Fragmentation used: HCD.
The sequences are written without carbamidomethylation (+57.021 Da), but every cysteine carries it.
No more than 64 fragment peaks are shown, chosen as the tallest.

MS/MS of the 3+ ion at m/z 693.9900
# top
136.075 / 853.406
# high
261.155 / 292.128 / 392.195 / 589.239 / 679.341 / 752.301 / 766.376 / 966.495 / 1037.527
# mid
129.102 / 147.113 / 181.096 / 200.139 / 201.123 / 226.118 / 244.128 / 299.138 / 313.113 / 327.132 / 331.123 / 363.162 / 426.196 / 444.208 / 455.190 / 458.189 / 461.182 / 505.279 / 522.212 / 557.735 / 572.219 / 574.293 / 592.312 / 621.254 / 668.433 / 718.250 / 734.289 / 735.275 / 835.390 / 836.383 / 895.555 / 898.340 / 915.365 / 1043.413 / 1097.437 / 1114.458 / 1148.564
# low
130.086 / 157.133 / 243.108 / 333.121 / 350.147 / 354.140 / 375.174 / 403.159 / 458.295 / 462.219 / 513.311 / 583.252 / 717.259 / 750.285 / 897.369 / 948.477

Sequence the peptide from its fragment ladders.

Precursor at m/z 693.9900 and 3+, hence neutral mass 2078.948 Da.

y series, C-terminal residue first, counted from water plus a proton (19.018):
y1 147.113: +128.095 = K
y2 261.155: +114.042 = N
y3 392.195: +131.040 = M
y4 505.279: +113.084 = L/I
y5 592.312: +87.033 = S
y6 679.341: +87.029 = S
y7 766.376: +87.035 = S
y8 853.406: +87.030 = S
y9 966.495: +113.089 = L/I
y10 1037.527: +71.032 = A
From: last y ion; to: whole peptide (MH+); difference: 1042.43 = residues left unassigned

b series, N-terminal end first, starting from the mass of a proton (1.007):
b? 333.121: +332.114 = residues left unassigned
b? 461.182: +128.061 = Q
b? 589.239: +128.057 = Q
b? 752.301: +163.062 = Y
b? 915.365: +163.064 = Y
b? 1043.413: +128.048 = Q
b? 1114.458: +71.045 = A

So far the sequence reads [gap 332.114]QQYYQALSSSSLMNK, with masses in place of the unread parts. I and L are not distinguished.

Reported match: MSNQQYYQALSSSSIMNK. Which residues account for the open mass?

MSN accounts for the 332.114 gap (calc. 332.115).
The peptide's calculated mass is 2078.940 Da.

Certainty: highly likely, 90%
Fragment matches: y1-18 129.102 | y1-17 130.086 | Imm-Y 136.075 | y1 147.113 | internal-LS 201.123 | internal-NQ 243.108 | y2-17 244.128 | y2 261.155 | internal-QY 292.128 | internal-YY-28 299.138 | internal-YY 327.132 | b3 333.121 | internal-YQA 363.162 | y3 392.195 | internal-QYY 455.190 | b4 461.182 | y4 505.279 | internal-QQYY 583.252 | b5 589.239 | y5 592.312 | y6 679.341 | b6-18 734.289 | b6-17 735.275 | b6 752.301 | y7 766.376 | y8-18 835.390 | y8-17 836.383 | y8 853.406 | b7-17 898.340 | b7 915.365 | y9-18 948.477 | y9 966.495 | y10 1037.527 | b8 1043.413 | b9-17 1097.437 | b9 1114.458 | y11-17 1148.564